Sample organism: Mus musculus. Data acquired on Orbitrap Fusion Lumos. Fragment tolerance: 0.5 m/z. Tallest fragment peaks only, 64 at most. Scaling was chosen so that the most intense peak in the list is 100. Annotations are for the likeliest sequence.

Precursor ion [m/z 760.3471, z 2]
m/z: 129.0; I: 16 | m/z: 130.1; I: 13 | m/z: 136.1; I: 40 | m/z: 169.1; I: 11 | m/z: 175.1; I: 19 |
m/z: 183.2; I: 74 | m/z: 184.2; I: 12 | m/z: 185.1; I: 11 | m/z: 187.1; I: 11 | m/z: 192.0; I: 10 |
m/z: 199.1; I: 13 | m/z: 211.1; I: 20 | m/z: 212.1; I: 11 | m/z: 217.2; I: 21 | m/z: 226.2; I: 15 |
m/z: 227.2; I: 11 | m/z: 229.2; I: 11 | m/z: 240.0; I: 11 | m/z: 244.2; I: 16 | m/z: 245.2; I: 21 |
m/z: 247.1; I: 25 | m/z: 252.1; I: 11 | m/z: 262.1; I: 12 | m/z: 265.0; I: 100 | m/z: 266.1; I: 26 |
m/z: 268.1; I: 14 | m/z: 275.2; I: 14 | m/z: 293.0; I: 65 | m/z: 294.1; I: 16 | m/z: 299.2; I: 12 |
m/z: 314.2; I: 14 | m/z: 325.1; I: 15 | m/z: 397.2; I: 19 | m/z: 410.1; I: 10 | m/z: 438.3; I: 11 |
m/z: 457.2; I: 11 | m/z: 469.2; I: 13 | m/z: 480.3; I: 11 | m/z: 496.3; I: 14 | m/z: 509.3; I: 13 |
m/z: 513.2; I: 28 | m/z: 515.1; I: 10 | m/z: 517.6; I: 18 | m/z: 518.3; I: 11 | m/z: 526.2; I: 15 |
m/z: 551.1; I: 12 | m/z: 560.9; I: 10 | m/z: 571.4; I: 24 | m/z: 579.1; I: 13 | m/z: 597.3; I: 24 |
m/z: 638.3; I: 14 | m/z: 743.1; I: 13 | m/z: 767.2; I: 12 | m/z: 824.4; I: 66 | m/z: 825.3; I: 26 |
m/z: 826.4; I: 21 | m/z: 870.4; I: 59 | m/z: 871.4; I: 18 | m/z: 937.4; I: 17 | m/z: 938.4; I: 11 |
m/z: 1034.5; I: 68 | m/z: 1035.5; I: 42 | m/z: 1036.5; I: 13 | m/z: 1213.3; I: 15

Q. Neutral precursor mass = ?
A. That works out to 1518.680 Da: (m/z − 1.00728) × 2.

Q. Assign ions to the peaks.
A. 397.2 = y3 +FCK | 526.2 = y4 +E | 597.3 = y5 +A | 767.2 = y7 +GL | 824.4 = y8 +G | 937.4 = y9 +I | 1034.5 = y10 +P | 129.0 = y1-H2O | 469.2 = y9++ or b3-NH3 | 825.3 = y8 iso1 | 938.4 = y9 iso1 | 1035.5 = y10 iso1

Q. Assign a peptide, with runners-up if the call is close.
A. EY[+79.9663]LPIGGLAEFCK (high, 98%)